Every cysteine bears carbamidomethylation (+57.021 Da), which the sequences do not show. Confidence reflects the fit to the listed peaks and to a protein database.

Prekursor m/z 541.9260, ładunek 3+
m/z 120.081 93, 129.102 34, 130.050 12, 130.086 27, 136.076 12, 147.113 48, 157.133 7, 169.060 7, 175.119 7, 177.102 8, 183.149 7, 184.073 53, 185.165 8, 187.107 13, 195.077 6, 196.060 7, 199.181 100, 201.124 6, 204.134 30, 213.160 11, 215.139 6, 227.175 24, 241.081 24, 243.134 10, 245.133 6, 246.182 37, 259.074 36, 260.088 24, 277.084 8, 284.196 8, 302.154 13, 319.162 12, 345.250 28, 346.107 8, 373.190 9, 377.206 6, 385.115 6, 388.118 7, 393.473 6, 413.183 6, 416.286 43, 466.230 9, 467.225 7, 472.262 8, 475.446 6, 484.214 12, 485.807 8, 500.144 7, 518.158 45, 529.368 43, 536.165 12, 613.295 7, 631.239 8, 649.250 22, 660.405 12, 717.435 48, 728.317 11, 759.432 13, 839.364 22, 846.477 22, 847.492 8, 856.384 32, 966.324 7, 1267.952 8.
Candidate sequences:
1) EM[Oxidation]SGDLEEGMLAVVK (prob. 99%)
Mods: oxidation on M2; Formula: C67H114N16O26S2; Error: +1.9 ppm; Explained intensity: 45%; Backbone bonds with an ion: 11 of 14; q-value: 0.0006; Protein match: Annexin A11 (ANXA11, P50995); Position in protein: 413-427; Precursor neutral mass: 1622.756 Da; Order taken from the database: E1-M2, S3-D5
Peaks accounted for:
ion	m/z
y1 +K	147.113
y2 +V	246.182
y3 +V	345.250
y4 +A	416.286
y5 +L	529.368
y6 +M	660.405
y7 +G	717.435
y8 +E	846.477
b2 +EM[Oxidation]	277.084
b5 +SGD	536.165
b6 +L	649.250
y1-H2O	129.102
y1-NH3	130.086
b2-H2O	259.074
b3-H2O	346.107
b5-H2O	518.158
b6-H2O	631.239
int SGD	260.088
int LAV	284.196
int GML	302.154
int GMLA	373.190

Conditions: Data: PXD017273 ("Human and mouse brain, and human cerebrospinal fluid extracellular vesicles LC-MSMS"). Species listed for the study: Homo sapiens and Mus musculus. Experimental condition: material: cerebrospinal fluid extracellular vesicles; extract: phosphatidylserine affinity capture (MagCapture), in-gel digestion. Protease: trypsin. The spectra come from Q Exactive HF, and fragmentation was by HCD.